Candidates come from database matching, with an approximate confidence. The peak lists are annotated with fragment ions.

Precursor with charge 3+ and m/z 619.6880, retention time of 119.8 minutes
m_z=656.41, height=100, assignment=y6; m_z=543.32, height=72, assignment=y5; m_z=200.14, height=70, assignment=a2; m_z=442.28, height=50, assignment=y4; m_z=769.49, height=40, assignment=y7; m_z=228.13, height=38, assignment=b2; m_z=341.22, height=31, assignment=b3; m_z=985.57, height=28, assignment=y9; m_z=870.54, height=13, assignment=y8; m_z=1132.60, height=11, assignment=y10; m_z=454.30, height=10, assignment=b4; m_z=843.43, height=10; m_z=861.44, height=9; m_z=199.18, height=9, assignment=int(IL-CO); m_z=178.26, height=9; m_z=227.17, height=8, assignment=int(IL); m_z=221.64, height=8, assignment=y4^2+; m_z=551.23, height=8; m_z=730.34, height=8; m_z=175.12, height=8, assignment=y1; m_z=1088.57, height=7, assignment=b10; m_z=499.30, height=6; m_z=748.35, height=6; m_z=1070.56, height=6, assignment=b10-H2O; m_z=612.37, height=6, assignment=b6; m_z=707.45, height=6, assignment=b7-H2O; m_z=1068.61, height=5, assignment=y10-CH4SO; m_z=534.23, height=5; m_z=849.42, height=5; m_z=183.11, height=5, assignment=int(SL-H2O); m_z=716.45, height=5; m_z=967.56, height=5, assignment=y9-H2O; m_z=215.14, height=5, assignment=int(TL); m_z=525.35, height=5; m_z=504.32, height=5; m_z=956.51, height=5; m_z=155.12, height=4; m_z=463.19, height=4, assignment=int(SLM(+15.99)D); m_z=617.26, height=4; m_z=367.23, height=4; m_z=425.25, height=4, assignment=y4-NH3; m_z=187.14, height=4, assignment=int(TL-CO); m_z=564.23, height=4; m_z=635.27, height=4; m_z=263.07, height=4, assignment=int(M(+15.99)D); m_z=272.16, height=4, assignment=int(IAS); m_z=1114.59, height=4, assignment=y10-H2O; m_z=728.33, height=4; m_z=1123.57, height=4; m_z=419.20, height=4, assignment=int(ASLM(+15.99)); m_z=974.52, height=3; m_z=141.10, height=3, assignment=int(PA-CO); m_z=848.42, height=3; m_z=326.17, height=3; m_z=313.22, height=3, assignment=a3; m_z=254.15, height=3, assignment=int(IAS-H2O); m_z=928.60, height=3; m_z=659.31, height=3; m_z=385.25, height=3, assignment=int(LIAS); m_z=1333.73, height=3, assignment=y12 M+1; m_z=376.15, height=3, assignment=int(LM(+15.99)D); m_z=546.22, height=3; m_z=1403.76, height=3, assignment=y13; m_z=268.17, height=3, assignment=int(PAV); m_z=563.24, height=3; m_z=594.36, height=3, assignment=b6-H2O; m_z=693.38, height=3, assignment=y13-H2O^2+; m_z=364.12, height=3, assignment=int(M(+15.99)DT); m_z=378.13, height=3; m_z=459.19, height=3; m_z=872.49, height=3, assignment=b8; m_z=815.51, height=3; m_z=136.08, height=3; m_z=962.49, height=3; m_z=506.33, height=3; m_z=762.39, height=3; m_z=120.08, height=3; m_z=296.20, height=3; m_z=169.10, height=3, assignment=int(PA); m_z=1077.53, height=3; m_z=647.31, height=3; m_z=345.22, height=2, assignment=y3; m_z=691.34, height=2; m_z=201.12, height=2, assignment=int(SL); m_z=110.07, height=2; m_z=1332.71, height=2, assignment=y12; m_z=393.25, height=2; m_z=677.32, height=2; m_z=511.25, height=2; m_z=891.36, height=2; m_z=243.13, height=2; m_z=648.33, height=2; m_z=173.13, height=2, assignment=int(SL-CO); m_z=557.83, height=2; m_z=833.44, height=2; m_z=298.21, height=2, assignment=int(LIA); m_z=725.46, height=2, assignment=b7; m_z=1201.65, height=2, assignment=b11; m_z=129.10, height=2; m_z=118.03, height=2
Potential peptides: {"NILIASLM(+15.99)DTLITPAVR": "high, 99%"}
Chemical formula: C82H145N21O25S
Matched intensity: 77%
Cleavages seen: 14 of 16
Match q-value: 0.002
Protein's organism: Saccharomyces cerevisiae
Observed mass: 1856.042 Da
Stretches of unproven order: N1-I2, A15-V16

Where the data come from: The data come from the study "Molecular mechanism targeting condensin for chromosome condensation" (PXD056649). Species sampled: Saccharomyces cerevisiae. Conditions of this sample: material: recombinant full-length Sgo1 with condensin holo-complex; treatment: BS3 crosslinking; extract: gel band, GluC then trypsin digest. Cleaved with trypsin. The instrument used was Orbitrap Fusion Lumos.